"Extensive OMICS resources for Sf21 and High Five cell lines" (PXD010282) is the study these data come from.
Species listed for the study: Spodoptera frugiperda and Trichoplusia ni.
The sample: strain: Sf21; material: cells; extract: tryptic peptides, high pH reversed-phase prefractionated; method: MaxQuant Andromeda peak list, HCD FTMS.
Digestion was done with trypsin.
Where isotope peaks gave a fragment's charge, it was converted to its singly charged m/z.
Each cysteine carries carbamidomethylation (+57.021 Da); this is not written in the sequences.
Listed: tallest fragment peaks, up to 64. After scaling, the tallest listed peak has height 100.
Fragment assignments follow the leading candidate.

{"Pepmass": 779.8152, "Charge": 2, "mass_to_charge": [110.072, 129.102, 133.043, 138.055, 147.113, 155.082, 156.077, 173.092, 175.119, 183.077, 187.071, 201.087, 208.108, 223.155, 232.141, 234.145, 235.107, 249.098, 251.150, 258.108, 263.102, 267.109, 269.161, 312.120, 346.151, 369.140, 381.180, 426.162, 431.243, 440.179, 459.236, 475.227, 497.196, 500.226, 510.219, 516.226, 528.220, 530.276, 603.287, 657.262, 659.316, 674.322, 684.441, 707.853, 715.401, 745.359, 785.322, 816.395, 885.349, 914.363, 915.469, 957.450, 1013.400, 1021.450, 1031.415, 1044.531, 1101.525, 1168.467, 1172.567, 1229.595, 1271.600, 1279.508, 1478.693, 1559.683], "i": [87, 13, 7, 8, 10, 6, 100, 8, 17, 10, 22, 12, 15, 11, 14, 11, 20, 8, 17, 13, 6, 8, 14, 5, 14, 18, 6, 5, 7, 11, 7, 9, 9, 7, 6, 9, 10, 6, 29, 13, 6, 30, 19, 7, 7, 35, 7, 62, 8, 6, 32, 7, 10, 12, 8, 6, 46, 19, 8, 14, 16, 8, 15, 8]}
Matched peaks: 156.077: y1 +H; 269.161: y2 +L; 516.226: y4 +SC; 1031.415: y8; 1168.467: y9 +H; 263.102: b2 +DF; 528.220: b4 +QH; 657.262: b5 +E; 785.322: b6 +Q; 914.363: b7 +E; 251.150: y2-H2O; 885.349: y7-NH3; 1013.400: y8-H2O; 1279.508: y10-NH3; 235.107: a2; 500.226: a4; 110.072: immonium H; 133.043: immonium C(cam)
Proposed peptide: DFQHEQEESCLH
Assignment confidence: 99%
Also possible: none found
Mods: only the fixed ones
Mass error: +0.3 ppm
Share of listed intensity explained: 35%